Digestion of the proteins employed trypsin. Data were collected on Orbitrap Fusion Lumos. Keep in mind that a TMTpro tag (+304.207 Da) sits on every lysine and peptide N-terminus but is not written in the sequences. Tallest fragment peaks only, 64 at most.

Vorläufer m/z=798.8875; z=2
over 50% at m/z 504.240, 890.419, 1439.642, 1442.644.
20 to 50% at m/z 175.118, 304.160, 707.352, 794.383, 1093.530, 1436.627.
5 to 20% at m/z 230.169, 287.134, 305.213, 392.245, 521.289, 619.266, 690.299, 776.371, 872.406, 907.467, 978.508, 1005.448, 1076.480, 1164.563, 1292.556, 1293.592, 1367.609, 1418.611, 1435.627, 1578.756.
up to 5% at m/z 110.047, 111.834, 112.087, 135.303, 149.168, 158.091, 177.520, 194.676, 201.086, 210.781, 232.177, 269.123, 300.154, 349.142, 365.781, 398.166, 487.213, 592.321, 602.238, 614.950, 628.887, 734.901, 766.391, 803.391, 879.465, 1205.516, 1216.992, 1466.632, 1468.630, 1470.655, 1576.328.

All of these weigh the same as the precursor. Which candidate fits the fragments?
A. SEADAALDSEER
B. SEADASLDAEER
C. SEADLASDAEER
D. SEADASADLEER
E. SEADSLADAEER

E - SEADSLADAEER. Ion types: b and y; matched: 12 for A, 16 for B, 16 for C, 12 for D and 20 for E.

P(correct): 0.99
What each peak is: immonium R-NH3 (112.087) | y1-NH3 (158.091) | y1 (175.118) | internal EA (201.086) | y2-NH3 (287.134) | internal LAD (300.154) | y2 (304.160) | whole tag (305.213) | b1 (392.245) | y4-NH3 (487.213) | y4 (504.240) | b2 (521.289) | b3 (592.321) | y5-NH3 (602.238) | y5 (619.266) | y6 (690.299) | b4 (707.352) | a5 (766.391) | b5-H2O (776.371) | b5 (794.383) | y7 (803.391) | y8-H2O (872.406) | y8 (890.419) | b6 (907.467) | b7 (978.508) | y9 (1005.448) | y10 (1076.480) | b8 (1093.530) | b9 (1164.563) | y11 (1205.516) | b10 (1293.592)